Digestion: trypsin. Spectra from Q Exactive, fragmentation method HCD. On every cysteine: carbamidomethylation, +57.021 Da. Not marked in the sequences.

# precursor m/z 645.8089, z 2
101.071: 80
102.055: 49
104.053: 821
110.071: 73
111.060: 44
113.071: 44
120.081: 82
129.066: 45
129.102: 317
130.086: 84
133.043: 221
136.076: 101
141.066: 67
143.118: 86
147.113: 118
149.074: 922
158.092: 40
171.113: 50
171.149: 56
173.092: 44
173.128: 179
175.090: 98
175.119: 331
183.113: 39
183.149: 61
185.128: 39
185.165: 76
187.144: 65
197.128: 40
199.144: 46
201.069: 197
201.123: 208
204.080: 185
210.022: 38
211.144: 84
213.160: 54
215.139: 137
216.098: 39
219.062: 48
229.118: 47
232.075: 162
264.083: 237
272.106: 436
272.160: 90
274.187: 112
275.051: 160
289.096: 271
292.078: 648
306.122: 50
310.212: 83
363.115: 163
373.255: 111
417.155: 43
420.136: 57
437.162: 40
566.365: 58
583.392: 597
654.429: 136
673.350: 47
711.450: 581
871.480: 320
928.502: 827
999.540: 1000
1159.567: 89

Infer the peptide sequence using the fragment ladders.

Converting the precursor at m/z 645.8089 (2+) to neutral mass gives 1289.603 Da.

Beginning at water plus a proton (19.018), read the y ions from the C-terminus:
y1 175.119: +156.101 = R
y2 274.187: +99.068 = V
y3 373.255: +99.068 = V
y5 583.392: +210.137 = a gap that may be L/I + P (this step gives no order)
y6 654.429: +71.037 = A
y7 711.450: +57.021 = G
y8 871.480: +160.030 = C(+57.02)
y9 928.502: +57.022 = G
y10 999.540: +71.038 = A
y11 1159.567: +160.027 = C(+57.02)
Subtract the last y ion from the whole peptide (MH+): 131.04 = M

b ions: N-terminus first, starting mass one proton (1.007):
b2 292.078: +291.071 = a gap that may be C(+57.02) + M (this step gives no order)
b3 363.115: +71.037 = A
b4 420.136: +57.021 = G

Sequence with mass gaps: MCAGCGA[210.137 Da]VVR.

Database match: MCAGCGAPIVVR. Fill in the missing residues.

210.137 Da is PI, whose residues add up to 210.137.
Calculated mass 1289.604 Da; observed 1289.603 Da.

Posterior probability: 99%
What each peak is: 175.119 (y1), 274.187 (y2), 373.255 (y3), 583.392 (y5), 654.429 (y6), 711.450 (y7), 871.480 (y8), 928.502 (y9), 999.540 (y10), 1159.567 (y11), 292.078 (b2), 363.115 (b3), 420.136 (b4), 158.092 (y1-NH3), 566.365 (y5-NH3), 264.083 (a2), 101.071 (int. AG-CO), 129.066 (int. AG), 171.149 (int. VV-CO), 183.149 (int. PI-CO), 185.165 (int. IV-CO), 199.144 (int. VV), 204.080 (int. CA-CO), 211.144 (int. PI), 213.160 (int. IV), 232.075 (int. CA), 289.096 (int. CAG), 310.212 (int. PIV), 104.053 (imm M), 133.043 (imm C(cam))